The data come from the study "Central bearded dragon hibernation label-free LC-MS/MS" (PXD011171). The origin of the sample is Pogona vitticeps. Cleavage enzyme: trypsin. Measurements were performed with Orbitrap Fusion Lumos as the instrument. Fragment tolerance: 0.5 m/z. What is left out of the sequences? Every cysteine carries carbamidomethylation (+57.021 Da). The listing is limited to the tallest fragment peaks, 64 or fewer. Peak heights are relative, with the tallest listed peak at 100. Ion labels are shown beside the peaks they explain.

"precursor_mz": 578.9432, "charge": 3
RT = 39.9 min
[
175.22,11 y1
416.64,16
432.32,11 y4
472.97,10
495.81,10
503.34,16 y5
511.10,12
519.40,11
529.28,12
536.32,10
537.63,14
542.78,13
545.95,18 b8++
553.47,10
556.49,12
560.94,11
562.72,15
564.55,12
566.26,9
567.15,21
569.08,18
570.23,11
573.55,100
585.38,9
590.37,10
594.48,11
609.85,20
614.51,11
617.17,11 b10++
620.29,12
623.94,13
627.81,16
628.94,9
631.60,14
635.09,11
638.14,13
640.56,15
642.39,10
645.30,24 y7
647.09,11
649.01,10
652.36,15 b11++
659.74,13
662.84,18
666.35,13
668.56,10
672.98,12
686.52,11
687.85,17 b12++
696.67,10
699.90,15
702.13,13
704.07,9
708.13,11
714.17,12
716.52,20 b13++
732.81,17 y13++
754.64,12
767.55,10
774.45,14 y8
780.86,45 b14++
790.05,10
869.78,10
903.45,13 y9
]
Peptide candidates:
1. NRFREEEEAAAAGER (prob. 0.99)
Molecular formula: C70H111N25O27; Calculated monoisotopic mass: 1733.8081 Da; Matched intensity: 25%; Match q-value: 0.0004; From protein: Cilia- and flagella-associated protein 418 (CFAP418, A0A6J0SXG2); Position in protein: 36-50; Taxon: Pogona vitticeps; Precursor neutral mass: 1733.808 Da